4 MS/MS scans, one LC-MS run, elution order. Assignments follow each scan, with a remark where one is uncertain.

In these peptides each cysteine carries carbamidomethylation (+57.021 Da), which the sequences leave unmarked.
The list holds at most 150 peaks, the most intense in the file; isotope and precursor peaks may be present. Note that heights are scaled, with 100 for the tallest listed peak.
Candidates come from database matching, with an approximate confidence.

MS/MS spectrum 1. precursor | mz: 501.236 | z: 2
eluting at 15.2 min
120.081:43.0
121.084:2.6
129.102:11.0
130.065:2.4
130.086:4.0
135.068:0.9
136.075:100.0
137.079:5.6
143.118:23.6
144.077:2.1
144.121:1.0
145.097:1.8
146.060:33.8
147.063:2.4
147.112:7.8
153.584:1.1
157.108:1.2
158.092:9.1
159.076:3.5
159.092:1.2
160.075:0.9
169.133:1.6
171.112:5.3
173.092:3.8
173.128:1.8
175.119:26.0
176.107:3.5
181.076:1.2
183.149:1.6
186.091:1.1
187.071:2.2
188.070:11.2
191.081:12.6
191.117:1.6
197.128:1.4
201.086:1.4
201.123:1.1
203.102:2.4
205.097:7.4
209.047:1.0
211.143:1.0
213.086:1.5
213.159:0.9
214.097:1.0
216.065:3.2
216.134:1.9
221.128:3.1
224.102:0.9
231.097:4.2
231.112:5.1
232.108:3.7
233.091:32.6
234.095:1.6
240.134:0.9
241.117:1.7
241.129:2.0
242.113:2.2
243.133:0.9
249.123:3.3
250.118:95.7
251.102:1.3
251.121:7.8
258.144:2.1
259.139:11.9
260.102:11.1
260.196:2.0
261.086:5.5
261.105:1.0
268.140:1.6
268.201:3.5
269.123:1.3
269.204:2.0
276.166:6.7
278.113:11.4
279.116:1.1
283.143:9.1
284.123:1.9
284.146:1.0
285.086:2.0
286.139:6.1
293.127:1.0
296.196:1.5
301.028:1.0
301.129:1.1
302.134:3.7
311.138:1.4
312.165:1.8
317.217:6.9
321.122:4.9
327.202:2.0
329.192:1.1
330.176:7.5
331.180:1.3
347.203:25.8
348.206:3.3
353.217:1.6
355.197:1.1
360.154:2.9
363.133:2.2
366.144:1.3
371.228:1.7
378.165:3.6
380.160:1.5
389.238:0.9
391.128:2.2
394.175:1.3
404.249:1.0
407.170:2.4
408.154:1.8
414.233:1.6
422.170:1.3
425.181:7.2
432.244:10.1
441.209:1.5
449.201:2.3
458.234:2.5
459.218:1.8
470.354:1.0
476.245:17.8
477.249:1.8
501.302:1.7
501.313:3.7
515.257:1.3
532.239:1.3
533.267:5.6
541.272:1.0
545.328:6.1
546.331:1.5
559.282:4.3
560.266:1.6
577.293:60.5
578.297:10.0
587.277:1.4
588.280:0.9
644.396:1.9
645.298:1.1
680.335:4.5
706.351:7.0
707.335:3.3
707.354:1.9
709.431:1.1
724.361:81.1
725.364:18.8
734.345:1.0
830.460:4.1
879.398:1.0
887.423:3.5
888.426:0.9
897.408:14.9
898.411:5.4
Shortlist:
1) NYFTEATR | 0.99
Mods: none | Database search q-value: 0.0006
Peak annotations:
120.081 Imm-F
121.084 Imm-F isotope
136.075 Imm-Y
137.079 Imm-Y isotope
145.097 AT-CO internal
157.108 y1-H2O
158.092 y1-NH3
173.092 AT internal
175.119 y1
201.086 EA internal
203.102 TE-CO internal
213.086 TE-H2O internal
221.128 FT-CO internal
231.097 TE internal
231.112 FT-H2O internal
249.123 FT internal
250.118 a2
251.121 a2 isotope
259.139 y2-NH3
260.102 b2-H2O
261.086 b2-NH3
261.105 b2-H2O isotope
276.166 y2
278.113 b2
279.116 b2 isotope
283.143 YF-CO internal
284.123 TEA-H2O internal
284.146 YF-CO internal isotope
302.134 TEA internal
311.138 YF internal
329.192 y3-H2O
330.176 y3-NH3
331.180 y3-NH3 isotope
347.203 y3
348.206 y3 isotope
360.154 FTE-H2O internal
378.165 FTE internal
407.170 b3-H2O
408.154 b3-NH3
425.181 b3
449.201 FTEA internal
458.234 y4-H2O
459.218 y4-NH3
476.245 y4
477.249 y4 isotope
559.282 y5-H2O
560.266 y5-NH3
577.293 y5
578.297 y5 isotope
706.351 y6-H2O
707.335 y6-NH3
707.354 y6-H2O isotope
724.361 y6
725.364 y6 isotope
887.423 y7
888.426 y7 isotope

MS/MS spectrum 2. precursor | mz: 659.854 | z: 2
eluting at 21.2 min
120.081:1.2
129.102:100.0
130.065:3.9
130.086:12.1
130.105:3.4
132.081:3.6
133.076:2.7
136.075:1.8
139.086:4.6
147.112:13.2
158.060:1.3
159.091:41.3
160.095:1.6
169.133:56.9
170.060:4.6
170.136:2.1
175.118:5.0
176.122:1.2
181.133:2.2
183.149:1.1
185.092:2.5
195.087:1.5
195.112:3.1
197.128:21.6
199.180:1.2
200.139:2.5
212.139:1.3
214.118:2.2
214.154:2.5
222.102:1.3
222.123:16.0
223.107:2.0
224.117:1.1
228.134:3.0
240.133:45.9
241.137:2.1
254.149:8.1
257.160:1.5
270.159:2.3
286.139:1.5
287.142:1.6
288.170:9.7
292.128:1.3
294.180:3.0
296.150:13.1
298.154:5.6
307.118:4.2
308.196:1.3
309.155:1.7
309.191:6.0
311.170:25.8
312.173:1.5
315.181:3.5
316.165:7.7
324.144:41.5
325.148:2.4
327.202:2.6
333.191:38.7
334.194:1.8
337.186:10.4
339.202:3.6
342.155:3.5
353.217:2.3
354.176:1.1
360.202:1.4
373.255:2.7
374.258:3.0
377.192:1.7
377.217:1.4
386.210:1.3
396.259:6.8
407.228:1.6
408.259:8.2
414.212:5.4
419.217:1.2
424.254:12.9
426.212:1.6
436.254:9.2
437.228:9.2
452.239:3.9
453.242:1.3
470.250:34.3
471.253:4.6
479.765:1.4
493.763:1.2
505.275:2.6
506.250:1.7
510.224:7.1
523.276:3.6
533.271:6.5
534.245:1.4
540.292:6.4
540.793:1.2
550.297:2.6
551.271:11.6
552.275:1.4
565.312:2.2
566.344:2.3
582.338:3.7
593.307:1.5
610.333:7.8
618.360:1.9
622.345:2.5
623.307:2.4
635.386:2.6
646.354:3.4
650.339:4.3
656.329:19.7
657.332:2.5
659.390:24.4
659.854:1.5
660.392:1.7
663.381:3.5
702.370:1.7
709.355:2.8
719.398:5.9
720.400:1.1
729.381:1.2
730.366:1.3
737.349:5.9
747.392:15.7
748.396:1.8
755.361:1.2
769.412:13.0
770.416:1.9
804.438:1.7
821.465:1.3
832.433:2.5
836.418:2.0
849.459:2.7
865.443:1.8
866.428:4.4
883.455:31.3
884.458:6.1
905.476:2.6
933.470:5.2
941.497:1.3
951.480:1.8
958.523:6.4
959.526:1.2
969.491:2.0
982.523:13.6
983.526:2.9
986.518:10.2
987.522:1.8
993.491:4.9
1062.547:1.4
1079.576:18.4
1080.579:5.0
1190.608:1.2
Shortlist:
1) [Gln->pyro-Glu]-QKPVNLWHWK | 0.99
Mods: cyclisation to pyroglutamate on the N-terminus | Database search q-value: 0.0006
Peak annotations:
129.102 y1-H2O
130.086 y1-NH3
130.105 y1-H2O isotope
147.112 y1
159.091 Imm-W
160.095 Imm-W isotope
169.133 PV-CO internal
170.136 PV-CO internal isotope
197.128 PV internal
200.139 NL-CO internal
212.139 a2
214.118 VN internal
222.123 b2-H2O
223.107 b2-NH3
228.134 NL internal
240.133 b2
241.137 b2 isotope
296.150 WH-CO internal
309.191 a3
311.170 PVN internal
312.173 PVN internal isotope
315.181 y2-H2O
316.165 y2-NH3
324.144 WH internal
325.148 WH internal isotope
327.202 VNL internal
333.191 y2
334.194 y2 isotope
337.186 b3
408.259 a4
414.212 NLW internal
424.254 PVNL internal
436.254 b4
437.228 LWH internal
452.239 y3-H2O
453.242 y3-H2O isotope
470.250 y3
471.253 y3 isotope
493.763 b8++
510.224 WHW internal
533.271 b5-NH3
540.292 y8++
540.793 y8++ isotope
550.297 b5
551.271 NLWH internal
552.275 NLWH internal isotope
610.333 PVNLW internal
623.307 LWHW internal
635.386 a6
646.354 b6-NH3
656.329 y4
657.332 y4 isotope
659.854 p++
663.381 b6
747.392 PVNLWH internal
748.396 PVNLWH internal isotope
769.412 y5
770.416 y5 isotope
821.465 a7
832.433 b7-NH3
849.459 b7
866.428 y6-NH3
883.455 y6
884.458 y6 isotope
958.523 a8
959.526 a8 isotope
969.491 b8-NH3
982.523 y7
983.526 y7 isotope
986.518 b8
987.522 b8 isotope
1062.547 y8-NH3
1079.576 y8
1080.579 y8 isotope

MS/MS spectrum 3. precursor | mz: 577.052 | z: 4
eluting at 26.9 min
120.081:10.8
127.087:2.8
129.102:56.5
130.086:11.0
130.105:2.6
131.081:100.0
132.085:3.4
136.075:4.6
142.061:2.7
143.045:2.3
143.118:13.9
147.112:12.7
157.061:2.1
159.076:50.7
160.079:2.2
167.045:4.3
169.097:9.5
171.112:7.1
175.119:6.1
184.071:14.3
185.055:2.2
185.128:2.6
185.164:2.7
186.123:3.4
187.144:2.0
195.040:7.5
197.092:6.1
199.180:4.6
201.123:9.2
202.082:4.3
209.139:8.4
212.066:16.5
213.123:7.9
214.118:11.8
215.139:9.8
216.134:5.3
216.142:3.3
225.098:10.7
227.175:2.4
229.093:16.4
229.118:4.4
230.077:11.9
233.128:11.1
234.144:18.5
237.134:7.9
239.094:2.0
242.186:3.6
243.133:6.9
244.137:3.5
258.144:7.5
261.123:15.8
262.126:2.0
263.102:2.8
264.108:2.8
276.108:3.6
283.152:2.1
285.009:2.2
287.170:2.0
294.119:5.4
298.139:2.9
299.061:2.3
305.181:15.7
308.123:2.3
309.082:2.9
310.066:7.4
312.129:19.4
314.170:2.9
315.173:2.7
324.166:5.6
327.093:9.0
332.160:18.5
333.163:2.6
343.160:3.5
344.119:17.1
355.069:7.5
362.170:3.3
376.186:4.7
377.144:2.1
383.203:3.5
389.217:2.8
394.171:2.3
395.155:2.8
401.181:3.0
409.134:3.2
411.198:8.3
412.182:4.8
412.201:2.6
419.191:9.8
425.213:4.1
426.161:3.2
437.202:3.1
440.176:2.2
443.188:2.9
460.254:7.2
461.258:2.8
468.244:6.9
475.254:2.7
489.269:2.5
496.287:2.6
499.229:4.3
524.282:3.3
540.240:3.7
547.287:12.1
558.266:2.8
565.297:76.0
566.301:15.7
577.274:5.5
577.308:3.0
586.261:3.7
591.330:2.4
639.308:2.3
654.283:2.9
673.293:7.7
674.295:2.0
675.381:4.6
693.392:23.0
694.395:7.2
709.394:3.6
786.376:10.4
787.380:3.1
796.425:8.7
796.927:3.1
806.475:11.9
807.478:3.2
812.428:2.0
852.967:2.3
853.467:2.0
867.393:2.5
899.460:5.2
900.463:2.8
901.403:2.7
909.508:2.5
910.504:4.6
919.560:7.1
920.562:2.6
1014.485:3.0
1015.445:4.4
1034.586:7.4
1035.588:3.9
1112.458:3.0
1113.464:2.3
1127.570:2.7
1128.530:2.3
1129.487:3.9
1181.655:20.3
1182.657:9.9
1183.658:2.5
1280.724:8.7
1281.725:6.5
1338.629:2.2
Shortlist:
1) SAVNNDISSHVFDIIKPYASK | 0.99
Mods: none | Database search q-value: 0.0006
Peak annotations:
120.081 Imm-F
129.102 y1-H2O
130.086 y1-NH3
130.105 y1-H2O isotope
131.081 a2
132.085 a2 isotope
136.075 Imm-Y
143.118 AV-CO internal
147.112 y1
159.076 b2
160.079 b2 isotope
171.112 AV internal
186.123 VN-CO internal
199.180 II-CO internal
201.123 IS internal
202.082 ND-CO internal
209.139 HV-CO internal
214.118 VN internal
216.134 y2-H2O
225.098 SH internal
227.175 II internal
229.093 NN internal
229.118 DI internal
230.077 ND internal
233.128 PY-CO internal
234.144 y2
237.134 HV internal
242.186 IK internal
258.144 b3
261.123 PY internal
262.126 PY internal isotope
263.102 FD internal
283.152 y5++
287.170 y3-H2O
294.119 SSH-H2O internal
305.181 y3
312.129 SSH internal
324.166 SHV internal
332.160 PYA internal
333.163 PYA internal isotope
343.160 NDI internal
344.119 NND internal
362.170 VFD internal
376.186 FDI internal
389.217 KPY internal
411.198 SSHV internal
412.201 SSHV internal isotope
419.191 PYAS internal
425.213 ISSH internal
443.188 VNND internal
460.254 KPYA internal
461.258 KPYA internal isotope
468.244 y4
475.254 VFDI internal
489.269 FDII internal
499.229 HVFD internal
547.287 y5-H2O
565.297 y5
566.301 y5 isotope
591.330 y10++
675.381 y6-H2O
693.392 y6
694.395 y6 isotope
709.394 y12++
796.425 y14++
796.927 y14++ isotope
806.475 y7
807.478 y7 isotope
852.967 y15++
853.467 y15++ isotope
919.560 y8
920.562 y8 isotope
1034.586 y9
1035.588 y9 isotope
1181.655 y10
1182.657 y10 isotope
1183.658 y10 2nd isotope
1280.724 y11
1281.725 y11 isotope

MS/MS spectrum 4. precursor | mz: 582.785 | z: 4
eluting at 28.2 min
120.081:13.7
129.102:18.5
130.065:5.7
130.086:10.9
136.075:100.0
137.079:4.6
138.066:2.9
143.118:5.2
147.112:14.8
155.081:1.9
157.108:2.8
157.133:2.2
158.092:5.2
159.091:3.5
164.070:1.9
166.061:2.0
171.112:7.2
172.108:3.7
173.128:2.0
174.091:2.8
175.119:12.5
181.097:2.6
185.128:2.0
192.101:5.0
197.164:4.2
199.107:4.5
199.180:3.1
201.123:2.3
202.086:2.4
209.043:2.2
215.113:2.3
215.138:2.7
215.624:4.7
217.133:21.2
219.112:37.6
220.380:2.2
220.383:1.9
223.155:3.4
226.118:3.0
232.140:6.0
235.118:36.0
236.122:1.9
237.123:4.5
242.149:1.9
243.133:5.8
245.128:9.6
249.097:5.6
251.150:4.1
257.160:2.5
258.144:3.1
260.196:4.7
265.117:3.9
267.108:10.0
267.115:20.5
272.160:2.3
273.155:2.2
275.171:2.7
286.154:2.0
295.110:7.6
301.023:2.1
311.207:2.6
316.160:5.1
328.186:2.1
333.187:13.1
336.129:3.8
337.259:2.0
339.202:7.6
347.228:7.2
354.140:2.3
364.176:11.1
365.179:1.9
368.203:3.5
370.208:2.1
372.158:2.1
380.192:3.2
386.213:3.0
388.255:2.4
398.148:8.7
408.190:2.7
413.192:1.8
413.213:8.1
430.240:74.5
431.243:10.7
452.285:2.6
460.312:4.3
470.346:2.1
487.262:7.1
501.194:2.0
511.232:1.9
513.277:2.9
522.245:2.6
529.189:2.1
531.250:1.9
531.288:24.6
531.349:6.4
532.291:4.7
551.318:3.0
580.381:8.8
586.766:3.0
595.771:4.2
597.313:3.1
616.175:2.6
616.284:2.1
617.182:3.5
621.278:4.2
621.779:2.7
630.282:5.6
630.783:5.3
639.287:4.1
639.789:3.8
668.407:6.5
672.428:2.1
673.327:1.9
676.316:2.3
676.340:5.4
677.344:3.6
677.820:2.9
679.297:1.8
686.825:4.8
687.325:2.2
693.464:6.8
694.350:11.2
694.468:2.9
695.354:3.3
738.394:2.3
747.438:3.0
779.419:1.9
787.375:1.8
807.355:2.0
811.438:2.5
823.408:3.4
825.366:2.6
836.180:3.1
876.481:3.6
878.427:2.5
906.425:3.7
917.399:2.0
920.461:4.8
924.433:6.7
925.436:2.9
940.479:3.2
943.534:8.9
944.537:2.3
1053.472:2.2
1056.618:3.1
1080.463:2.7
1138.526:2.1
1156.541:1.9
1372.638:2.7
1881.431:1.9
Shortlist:
1) HPFWEQVHESLPFYTPTGR | 0.70
2) HPFWEQVHESIPFYTPTGR | 0.30
Mass alone cannot separate the I and L versions.
Peak annotations for the first candidate:
120.081 Imm-F
136.075 Imm-Y
137.079 Imm-Y isotope
157.108 y1-H2O
158.092 y1-NH3
159.091 Imm-W
171.112 TP-CO internal
173.128 SL-CO internal
175.119 y1
181.097 TP-H2O internal
199.107 TP internal
201.123 SL internal
215.113 y2-NH3
215.624 y4++
217.133 PF-CO internal
232.140 y2
235.118 b2
236.122 b2 isotope
237.123 YT-CO internal
245.128 PF internal
249.097 HE-H2O internal
265.117 YT internal
267.108 HE internal
316.160 y3-NH3
333.187 y3
336.129 HES-H2O internal
354.140 HES internal
364.176 b3-H2O
365.179 b3-H2O isotope
408.190 PFY internal
413.213 y4-NH3
430.240 y4
431.243 y4 isotope
513.277 y5-H2O
522.245 b8-H2O++
531.250 b8++
531.288 y5
532.291 y5 isotope
586.766 b9-H2O++
595.771 b9++
630.282 b10-H2O++
630.783 b10-H2O++ isotope
639.287 b10++
639.789 b10++ isotope
676.340 y6-H2O
677.344 y6-H2O isotope
679.297 b5-H2O
686.825 b11-H2O++
687.325 b11-H2O++ isotope
694.350 y6
695.354 y6 isotope
787.375 PFWEQV internal
807.355 b6-H2O
823.408 y7-H2O
825.366 b6
906.425 b7-H2O
920.461 y8-H2O
924.433 b7
925.436 b7 isotope
1372.638 b11-H2O
Probably mixed in: YMMEHIFQHAISLK [z=3] - y1 147.112, y2 260.196, b2 295.110, y3 347.228, y4 460.312, y5 531.349, y6 668.407, y8 943.534, y9 1056.618, b8 1080.463

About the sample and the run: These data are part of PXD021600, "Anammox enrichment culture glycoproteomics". Species in the dataset: Candidatus Kuenenia stuttgartensis and Candidatus Brocadia sapporoensis. Sample conditions: material: enrichment culture biomass. Proteins were digested with trypsin. Instrument: Q Exactive, HCD.